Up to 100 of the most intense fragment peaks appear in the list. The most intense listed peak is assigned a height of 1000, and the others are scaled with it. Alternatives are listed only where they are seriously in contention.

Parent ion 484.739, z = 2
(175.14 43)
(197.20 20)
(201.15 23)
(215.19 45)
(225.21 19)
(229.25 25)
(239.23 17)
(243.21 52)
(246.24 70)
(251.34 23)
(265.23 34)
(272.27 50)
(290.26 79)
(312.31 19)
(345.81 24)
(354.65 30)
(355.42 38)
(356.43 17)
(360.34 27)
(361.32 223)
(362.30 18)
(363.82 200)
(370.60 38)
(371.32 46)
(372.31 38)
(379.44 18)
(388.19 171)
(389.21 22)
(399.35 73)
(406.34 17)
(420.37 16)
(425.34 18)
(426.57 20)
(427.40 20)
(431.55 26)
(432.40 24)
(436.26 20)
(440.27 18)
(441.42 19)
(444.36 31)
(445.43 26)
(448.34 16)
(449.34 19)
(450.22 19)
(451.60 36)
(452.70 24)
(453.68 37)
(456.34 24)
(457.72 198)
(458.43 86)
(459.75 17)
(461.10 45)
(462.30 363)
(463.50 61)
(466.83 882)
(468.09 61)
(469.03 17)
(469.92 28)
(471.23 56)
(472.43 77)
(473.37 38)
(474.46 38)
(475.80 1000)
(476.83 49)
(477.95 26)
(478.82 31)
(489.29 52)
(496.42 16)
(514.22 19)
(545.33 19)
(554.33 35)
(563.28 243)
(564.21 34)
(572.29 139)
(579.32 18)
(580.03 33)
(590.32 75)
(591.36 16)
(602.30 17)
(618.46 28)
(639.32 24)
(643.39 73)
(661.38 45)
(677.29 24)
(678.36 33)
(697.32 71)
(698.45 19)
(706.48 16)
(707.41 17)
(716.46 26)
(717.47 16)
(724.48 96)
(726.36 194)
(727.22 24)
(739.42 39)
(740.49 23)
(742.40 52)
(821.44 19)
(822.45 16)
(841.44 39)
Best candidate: EIYTTADR [confident, 99%]
Modifications: none
Chemical formula: C41H65N11O16
Explained intensity: 44%
Observed mass: 967.463 Da
Residues the ladder does not order: E1-I2
Peak identities:
175.14,y1
290.26,y2
361.32,y3
462.30,y4
563.28,y5
726.36,y6
363.82,y6^2
243.21,b2
444.36,y4-H2O
388.19,b3-H2O
489.29,b4-H2O
590.32,b5-H2O
661.38,b6-H2O
215.19,a2
475.80,precursor-H2O^2
362.30,y3+i
389.21,b3-H2O+i
564.21,y5+i
591.36,b5-H2O+i
727.22,y6+i

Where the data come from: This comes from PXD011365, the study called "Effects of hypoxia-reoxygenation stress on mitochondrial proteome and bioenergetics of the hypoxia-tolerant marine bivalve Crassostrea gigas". The material is from Magallana gigas. Conditions of this sample: material: gill mitochondria; extract: phosphoprotein-enriched mitochondrial proteins. The proteins had been digested by trypsin. Expect fragment mass errors of up to 0.5 m/z.